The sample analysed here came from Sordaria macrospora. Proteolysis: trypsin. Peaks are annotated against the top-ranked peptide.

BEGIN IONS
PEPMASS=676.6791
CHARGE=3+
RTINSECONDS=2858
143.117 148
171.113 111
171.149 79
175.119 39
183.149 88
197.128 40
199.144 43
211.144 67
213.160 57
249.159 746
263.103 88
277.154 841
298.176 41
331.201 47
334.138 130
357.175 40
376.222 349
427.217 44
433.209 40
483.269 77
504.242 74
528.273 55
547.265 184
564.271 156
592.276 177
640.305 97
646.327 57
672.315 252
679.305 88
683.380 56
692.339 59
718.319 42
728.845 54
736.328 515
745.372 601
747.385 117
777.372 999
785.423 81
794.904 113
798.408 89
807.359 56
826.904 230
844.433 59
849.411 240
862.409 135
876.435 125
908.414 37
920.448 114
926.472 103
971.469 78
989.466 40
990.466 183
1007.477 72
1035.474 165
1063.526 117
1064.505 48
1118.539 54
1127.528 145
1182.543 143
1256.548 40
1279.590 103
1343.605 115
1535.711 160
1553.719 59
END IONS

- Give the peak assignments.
  777.372: y14++, 277.154: b2, 249.159: a2, 745.372: y14-CH4SO++, 376.222: b3, 672.315: y12++, 826.904: y15++, 547.265: y5, 990.466: y9, 1535.711: y14-H2O, 564.271: y10++, 1127.528: y10, 862.409: y8, 876.435: y16++, 747.385: y7, 1063.526: y10-CH4SO, 1343.605: y12, 794.904: y15-CH4SO++, 926.472: y9-CH4SO, 640.305: y12-CH4SO++, 798.408: y8-CH4SO, 183.149: PI-CO internal, 171.149: VV-CO internal, 483.269: y5-CH4SO, 211.144: PI internal, 1553.719: y14, 692.339: PISEHQ internal, 646.327: y6, 213.160: LV internal, 683.380: y7-CH4SO, 728.845: y13++, 427.217: PISE internal, 199.144: VV internal, 298.176: PIS internal, 197.128: VP internal, 1256.548: y11, 175.119: y1

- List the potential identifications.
  YLVVPISEHQDTVGPM(+15.99)AR - confident
Probable second peptide in the scan: AVFDALGSPM(+15.99)SNK (2+), giving 171.113: b2, 433.209: b4, 504.242: b5, 592.276: y5, 679.305: y6, 736.328: y7, 849.411: y8, 920.448: y9, 1035.474: y10, 1182.543: y11